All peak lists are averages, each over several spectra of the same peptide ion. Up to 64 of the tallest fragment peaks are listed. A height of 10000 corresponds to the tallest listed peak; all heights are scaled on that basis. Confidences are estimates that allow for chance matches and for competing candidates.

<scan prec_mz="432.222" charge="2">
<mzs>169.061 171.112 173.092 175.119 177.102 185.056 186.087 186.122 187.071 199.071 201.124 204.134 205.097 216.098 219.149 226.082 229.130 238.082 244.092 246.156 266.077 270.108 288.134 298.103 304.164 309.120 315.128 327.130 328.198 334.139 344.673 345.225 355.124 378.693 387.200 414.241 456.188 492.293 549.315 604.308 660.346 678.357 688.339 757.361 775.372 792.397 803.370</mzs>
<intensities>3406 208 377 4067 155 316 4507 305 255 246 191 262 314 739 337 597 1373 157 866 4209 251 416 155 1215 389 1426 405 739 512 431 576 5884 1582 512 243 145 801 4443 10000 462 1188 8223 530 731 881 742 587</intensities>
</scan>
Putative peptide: ANEGFVAR (confidence 0.99)
Modified residues: none | Formula: C37H58N12O12 | Matched intensity: 85% | Backbone bonds with an ion: 7 of 7 | Protein: Valine--tRNA ligase (valS, P07118)
Assigned peaks: y1 = 175.119 | y2 = 246.156 | y3 = 345.225 | y4 = 492.293 | y5 = 549.315 | y6 = 678.357 | y7 = 792.397 | b2 = 186.087 | b3 = 315.128 | y2-NH3 = 229.130 | y3-NH3 = 328.198 | y6-H2O = 660.346 | y7-NH3 = 775.372 | b2-NH3 = 169.061 | b3-NH3 = 298.103 | b4-NH3 = 355.124 | int(VA) = 171.112 | int(GF-CO) = 177.102 | int(EG) = 187.071 | int(GF) = 205.097 | int(NE-CO) = 216.098 | int(NE-H2O) = 226.082 | int(NE) = 244.092 | int(GFV) = 304.164 | int(EGF) = 334.139

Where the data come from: Taxonomy: Escherichia coli. Fragmentation was carried out by HCD.